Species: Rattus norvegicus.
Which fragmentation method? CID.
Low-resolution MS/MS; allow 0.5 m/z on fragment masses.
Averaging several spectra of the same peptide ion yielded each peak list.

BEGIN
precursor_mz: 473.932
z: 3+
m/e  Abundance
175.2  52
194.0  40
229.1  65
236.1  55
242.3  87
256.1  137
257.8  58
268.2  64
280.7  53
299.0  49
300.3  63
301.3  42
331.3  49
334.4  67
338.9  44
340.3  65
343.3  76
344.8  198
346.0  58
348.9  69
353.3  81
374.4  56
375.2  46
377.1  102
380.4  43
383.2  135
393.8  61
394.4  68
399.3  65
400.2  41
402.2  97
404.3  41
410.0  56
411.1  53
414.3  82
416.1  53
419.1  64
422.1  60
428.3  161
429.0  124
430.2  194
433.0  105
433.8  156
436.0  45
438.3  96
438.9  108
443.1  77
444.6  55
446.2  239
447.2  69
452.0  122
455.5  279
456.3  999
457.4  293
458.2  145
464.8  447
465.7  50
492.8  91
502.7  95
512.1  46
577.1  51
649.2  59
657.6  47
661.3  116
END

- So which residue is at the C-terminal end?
  Arginine (R).

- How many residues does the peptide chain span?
  14 residues long.

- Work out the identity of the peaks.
  175.2 = y1 | 343.3 = y3 | 377.1 = y8^2 | 455.5 = y9^2 | 661.3 = y13^2 | 383.2 = b7^2 | 402.2 = b8-18^2

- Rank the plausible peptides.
  VKPEGRPGAANPAR
Confidence in the match: 95%

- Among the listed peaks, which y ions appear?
  y1, y3, y8, y9 and y13.

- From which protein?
  Serine/threonine-protein kinase STK11 (Stk11, D4AE59), residues 406 to 419.

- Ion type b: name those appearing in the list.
  b7.

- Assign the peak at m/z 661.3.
  Peak at m/z 661.3, assigned y13^2: the last 13 residues (KPEGRPGAANPAR), charge 2+.